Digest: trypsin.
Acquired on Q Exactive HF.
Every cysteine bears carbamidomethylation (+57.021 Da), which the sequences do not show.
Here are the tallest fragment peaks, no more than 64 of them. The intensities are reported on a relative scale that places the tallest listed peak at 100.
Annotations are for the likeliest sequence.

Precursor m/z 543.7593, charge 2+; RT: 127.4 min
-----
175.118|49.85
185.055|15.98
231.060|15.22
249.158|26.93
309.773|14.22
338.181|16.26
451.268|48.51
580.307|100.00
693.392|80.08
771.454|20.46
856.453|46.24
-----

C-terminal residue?
The residue is arginine (R).

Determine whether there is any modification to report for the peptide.
None to report.

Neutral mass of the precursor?
Neutral mass = 2 × (m/z − 1.00728) = 1085.504 Da.

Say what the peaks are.
175.118 = y1, 231.060 = b2, 338.181 = y2, 451.268 = y3, 580.307 = y4, 693.392 = y5, 856.453 = y6

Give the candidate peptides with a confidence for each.
DDYLELYR
Reliability: secure
Also possible: none

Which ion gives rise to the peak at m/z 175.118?
m/z: 175.118 | Ion: y1 | Description: the last residue (R), charge 1+